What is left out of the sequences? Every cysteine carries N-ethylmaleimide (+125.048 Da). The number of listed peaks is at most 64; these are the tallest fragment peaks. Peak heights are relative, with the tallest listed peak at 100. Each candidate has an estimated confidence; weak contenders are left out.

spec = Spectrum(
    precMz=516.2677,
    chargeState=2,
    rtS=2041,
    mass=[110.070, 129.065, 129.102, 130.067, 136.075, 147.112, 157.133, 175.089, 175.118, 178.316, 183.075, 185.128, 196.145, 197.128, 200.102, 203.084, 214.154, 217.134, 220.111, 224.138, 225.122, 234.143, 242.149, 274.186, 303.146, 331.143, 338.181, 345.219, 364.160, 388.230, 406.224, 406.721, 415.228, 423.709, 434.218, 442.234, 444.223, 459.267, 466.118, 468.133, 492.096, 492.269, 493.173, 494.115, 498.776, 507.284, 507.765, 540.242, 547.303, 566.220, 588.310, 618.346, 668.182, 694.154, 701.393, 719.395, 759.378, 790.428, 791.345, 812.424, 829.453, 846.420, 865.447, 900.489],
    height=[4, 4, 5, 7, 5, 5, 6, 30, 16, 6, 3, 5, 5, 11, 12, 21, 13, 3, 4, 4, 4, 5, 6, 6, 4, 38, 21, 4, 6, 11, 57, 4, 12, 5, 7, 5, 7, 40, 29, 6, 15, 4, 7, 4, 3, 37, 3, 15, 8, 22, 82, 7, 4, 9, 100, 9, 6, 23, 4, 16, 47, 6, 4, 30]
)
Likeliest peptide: MAQLEANVR
How sure: high
Formula: C42H74N14O14S | Monoisotopic mass: 1030.5230 Da | Precursor error: -2.1 ppm | Intensity explained: 61% | Cleavages seen: 8 of 8 | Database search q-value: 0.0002 | Cleavage: one end was not made by the enzyme | Order not fixed by the main ion series: none
Identified fragments: 175.089: a2; 175.118: y1; 200.102: AQ internal; 203.084: b2; 214.154: QL-CO internal; 242.149: QL internal; 274.186: y2; 303.146: a3; 331.143: b3; 388.230: y3; 406.224: y7-H2O^2; 406.721: y7-NH3^2; 415.228: y7^2; 442.234: y4-NH3; 444.223: b4; 459.267: y4; 588.310: y5; 701.393: y6; 812.424: y7-NH3; 829.453: y7; 900.489: y8

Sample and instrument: Organisms in this study: Yarrowia lipolytica and Rhodotorula toruloides. Sample conditions: strain: IFO0880; material: cells; method: label-free data-dependent acquisition, Orbitrap Fusion Lumos. Enzymatic digestion was performed using trypsin. Fragmented using HCD.